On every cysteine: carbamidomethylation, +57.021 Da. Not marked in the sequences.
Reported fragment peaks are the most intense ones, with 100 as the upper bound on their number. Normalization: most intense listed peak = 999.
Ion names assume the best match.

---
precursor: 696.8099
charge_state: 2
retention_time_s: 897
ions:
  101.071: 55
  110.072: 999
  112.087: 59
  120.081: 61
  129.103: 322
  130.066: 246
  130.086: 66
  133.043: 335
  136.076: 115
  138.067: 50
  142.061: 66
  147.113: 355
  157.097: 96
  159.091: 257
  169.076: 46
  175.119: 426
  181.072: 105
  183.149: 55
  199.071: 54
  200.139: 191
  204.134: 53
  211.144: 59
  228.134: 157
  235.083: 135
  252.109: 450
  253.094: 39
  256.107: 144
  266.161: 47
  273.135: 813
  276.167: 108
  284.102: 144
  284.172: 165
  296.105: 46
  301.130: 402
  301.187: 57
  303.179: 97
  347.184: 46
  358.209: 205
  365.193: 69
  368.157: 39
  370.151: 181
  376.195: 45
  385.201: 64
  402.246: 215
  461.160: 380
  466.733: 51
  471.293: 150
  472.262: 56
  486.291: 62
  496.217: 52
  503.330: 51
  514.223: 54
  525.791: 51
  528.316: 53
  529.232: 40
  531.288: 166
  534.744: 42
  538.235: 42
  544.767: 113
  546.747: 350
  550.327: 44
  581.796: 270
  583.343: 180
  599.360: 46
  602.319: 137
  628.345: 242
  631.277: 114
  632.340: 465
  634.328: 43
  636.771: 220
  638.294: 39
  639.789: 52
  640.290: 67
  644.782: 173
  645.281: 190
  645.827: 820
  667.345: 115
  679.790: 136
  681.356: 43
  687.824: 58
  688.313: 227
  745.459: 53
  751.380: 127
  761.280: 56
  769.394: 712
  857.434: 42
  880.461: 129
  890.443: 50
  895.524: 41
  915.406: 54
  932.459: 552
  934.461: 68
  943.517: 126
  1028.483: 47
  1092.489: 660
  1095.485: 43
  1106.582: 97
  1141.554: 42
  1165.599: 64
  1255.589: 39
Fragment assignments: y1 175.119, y2 303.179, y3 402.246, y4 531.288, y5 632.340, y6 769.394, y6 2+ 385.201, y7 932.459, y7 2+ 466.733, y8 1092.489, y8 2+ 546.747, y9 2+ 639.789, b2 301.130, b3 461.160, b5 761.280, y6-H2O 751.380, y6-H2O 2+ 376.195, y8-NH3 2+ 538.235, y9-NH3 2+ 631.277, b2-NH3 284.102, a2 273.135, internal VQ-CO 200.139, internal VQ 228.134, internal HTE 368.157, imm(Q) 101.071, imm(H) 110.072, imm(R-NH3) 112.087, imm(C(cam)) 133.043, imm(Y) 136.076, imm(W) 159.091, y9 2+ iso1 640.290
Interpretation: NWCYHTEVQR, probability 99%
Modifications: only the fixed ones; Precursor error: +0.8 ppm; Share of listed intensity explained: 51%; Protein's organism: Homo sapiens; Order not fixed by the main ion series: none

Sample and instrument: Species of origin: Homo sapiens. Frag. method: HCD.